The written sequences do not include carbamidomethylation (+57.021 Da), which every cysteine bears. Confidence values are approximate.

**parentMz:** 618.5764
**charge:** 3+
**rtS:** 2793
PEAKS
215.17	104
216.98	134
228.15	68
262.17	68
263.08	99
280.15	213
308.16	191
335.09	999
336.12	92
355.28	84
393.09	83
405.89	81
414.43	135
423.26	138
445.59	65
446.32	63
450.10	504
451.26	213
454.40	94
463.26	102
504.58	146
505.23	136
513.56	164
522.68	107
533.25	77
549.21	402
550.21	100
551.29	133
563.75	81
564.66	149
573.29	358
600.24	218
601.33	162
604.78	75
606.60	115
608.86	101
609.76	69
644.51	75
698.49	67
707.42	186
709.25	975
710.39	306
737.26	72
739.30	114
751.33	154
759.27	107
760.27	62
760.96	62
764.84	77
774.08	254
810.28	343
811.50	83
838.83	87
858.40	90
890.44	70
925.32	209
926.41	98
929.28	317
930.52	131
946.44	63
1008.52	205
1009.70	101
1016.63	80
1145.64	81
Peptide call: CFDKFCAN[Deamidated]TCVDCR
Match confidence: very high
Mods: deamidation on N8; Monoisotopic mass: 1852.7001 Da; Precursor mass error: +3.9 ppm; Share of listed intensity explained: 59%; Cleavages seen: 9 of 13; Neutral mass: 1852.707 Da; Order taken from the database: C1-F2, D3-K4, F5-C6, C13-R14
Annotation: 335.09 y2, 709.25 y5, 450.10 y3, 549.21 y4, 573.29 b9++, 810.28 y6, 929.28 b7, 710.39 y5 isotope, 774.08 y12++, 280.15 a2, 925.32 y7, 308.16 b2, 707.42 y11-H2O++, 751.33 b12-H2O++, 551.29 b4, 522.68 b8++, 463.26 y7++, 550.21 y4 isotope, 926.41 y7 isotope, 858.40 b6, 355.28 y5++, 764.84 y12-H2O++, 533.25 b4-H2O

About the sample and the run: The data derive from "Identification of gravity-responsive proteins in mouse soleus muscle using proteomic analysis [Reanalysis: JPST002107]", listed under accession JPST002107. The sample derives from Mus musculus. Protein cleavage by trypsin. The mass spectrometer used was LTQ Orbitrap Elite, with CID as the fragmentation method. Fragment masses are of low resolution, good to about 0.5 m/z.